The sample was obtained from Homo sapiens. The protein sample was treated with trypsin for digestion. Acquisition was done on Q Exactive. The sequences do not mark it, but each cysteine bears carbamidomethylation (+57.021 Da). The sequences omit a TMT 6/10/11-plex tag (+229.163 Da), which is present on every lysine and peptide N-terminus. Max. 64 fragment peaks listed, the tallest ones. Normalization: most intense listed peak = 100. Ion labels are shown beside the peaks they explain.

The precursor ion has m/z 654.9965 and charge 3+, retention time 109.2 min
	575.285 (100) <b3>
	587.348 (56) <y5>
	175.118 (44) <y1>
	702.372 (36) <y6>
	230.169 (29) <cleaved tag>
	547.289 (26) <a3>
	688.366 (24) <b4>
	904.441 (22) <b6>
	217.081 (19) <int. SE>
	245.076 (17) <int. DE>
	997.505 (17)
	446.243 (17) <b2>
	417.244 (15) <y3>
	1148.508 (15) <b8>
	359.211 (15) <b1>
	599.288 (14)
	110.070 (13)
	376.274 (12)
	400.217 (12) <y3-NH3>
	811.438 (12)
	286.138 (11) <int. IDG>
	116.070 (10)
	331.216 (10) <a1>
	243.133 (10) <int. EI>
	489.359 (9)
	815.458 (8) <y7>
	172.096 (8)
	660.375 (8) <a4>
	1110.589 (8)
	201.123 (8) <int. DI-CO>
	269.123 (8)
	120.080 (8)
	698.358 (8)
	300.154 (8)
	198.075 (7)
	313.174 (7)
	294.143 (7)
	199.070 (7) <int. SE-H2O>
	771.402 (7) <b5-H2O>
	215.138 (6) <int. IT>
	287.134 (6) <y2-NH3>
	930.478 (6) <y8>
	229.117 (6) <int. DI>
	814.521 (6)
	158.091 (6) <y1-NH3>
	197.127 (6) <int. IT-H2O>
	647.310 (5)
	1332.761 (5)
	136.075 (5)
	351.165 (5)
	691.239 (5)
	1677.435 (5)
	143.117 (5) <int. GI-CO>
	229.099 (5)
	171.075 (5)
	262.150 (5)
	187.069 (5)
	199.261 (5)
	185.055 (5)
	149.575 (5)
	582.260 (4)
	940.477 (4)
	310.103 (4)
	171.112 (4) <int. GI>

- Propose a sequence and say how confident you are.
  ESEITDEDIDGILER (prob. 99%)

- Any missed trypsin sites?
  None.

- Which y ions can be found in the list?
  y1, y3, y5, y6, y7 and y8.

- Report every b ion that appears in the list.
  b1, b2, b3, b4, b6 and b8.